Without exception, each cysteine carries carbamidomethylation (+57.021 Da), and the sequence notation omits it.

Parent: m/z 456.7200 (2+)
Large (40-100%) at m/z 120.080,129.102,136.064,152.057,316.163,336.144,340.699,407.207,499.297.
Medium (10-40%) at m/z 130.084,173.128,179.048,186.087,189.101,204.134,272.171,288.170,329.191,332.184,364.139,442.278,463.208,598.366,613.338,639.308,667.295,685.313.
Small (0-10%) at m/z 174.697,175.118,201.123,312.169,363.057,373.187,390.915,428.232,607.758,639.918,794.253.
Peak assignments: y1 at 175.118, y2 at 272.171, y3 at 329.191, y4 at 442.278, y5 at 499.297, y6 at 598.366, y3-NH3 at 312.169, b3-H3PO4 at 316.163, b4-H3PO4 at 373.187, immonium F at 120.080
Ranking:
1) S(ph)FVGLGPR	0.99
PTMs: phosphorylation on S1; Molecular formula: C38H62N11O13P; Calculated mass: 911.4266 Da; Error: -1.3 ppm; Matched intensity: 32%; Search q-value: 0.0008; Protein match: Nuclear factor 1 C-type (NFIC, P08651); Taxon: Homo sapiens; Neutral mass: 911.425 Da

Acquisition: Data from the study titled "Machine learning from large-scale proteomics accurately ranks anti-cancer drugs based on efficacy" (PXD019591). The material is from Homo sapiens. Conditions of this sample: material: cancer cell line. Proteolysis: trypsin. Tandem mass spectra were obtained on Q Exactive Plus.